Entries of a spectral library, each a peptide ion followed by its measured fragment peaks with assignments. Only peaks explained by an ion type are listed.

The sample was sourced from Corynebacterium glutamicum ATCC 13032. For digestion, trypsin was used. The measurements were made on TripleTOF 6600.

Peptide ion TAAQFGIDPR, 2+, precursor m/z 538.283
112.087 / 3 <imm. R-17>
120.082 / 4 <imm. F>
145.098 / 21 <a2>
157.107 / 3 <y1-18>
173.094 / 18 <b2>
175.120 / 24 <y1>
200.104 / 5 <AQ internal>
226.117 / 2 <b3-18>
244.126 / 2 <b3>
248.140 / 2 <QF-28 internal>
255.145 / 11 <y2-17>
272.172 / 100 <y2>
276.135 / 2 <QF internal>
370.172 / 2 <y3-17>
433.210 / 3 <FGID internal>
704.376 / 5 <y6>
832.439 / 2 <y7>
Probability: 90%

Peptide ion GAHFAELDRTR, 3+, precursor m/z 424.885
110.072 / 100 <imm. H>
120.083 / 42 <imm. F>
175.121 / 40 <y1>
266.126 / 11 <b3>
276.164 / 13 <y2>
415.234 / 10 <y3-17>
432.267 / 13 <y3>
643.347 / 25 <y5-17>
772.405 / 13 <y6-17>
843.429 / 15 <y7-17>
860.449 / 15 <y7>
1007.523 / 17 <y8>
Probability: 98%